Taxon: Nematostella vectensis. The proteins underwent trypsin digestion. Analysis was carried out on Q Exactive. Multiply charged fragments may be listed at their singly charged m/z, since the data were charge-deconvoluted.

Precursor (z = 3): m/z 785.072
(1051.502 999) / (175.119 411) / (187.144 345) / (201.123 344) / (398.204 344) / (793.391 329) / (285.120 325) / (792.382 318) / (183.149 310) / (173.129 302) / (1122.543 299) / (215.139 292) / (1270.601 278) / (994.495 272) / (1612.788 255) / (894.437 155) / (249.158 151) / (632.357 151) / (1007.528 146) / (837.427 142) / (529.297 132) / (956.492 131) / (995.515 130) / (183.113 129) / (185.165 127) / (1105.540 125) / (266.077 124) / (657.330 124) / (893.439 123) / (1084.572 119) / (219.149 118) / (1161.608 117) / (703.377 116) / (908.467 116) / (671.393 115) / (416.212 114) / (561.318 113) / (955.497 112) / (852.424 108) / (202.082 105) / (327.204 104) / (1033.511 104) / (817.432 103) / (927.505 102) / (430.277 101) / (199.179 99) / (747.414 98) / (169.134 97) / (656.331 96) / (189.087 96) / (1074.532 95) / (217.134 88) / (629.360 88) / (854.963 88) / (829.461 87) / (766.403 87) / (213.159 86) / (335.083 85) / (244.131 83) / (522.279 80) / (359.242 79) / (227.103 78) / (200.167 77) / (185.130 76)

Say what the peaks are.
y1	175.119
b2	202.082
b3-H2O	285.120
internal LVGG	327.204
y3	359.242
b4-H2O	398.204
b4	416.212
y4	430.277
b5	529.297
y5	561.318
y6	632.357
y7	792.382
y8	893.439
y9	994.495
y10-H2O	1033.511
y10	1051.502
y11	1122.543

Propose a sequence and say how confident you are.
- NSTLLVGGAASLFAGTTC(cam)AMAAIR (prob. 99%)

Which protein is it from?
NADH dehydrogenase [ubiquinone] 1 alpha subcomplex subunit 11 (NEMVEDRAFT_v1g247045, A7SS25), residues 62 to 85.

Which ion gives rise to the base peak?
m/z 1051.502 is due to y10, that is, the last 10 residues (GTTCAMAAIR), charge 1+.

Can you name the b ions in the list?
b2, b4 and b5.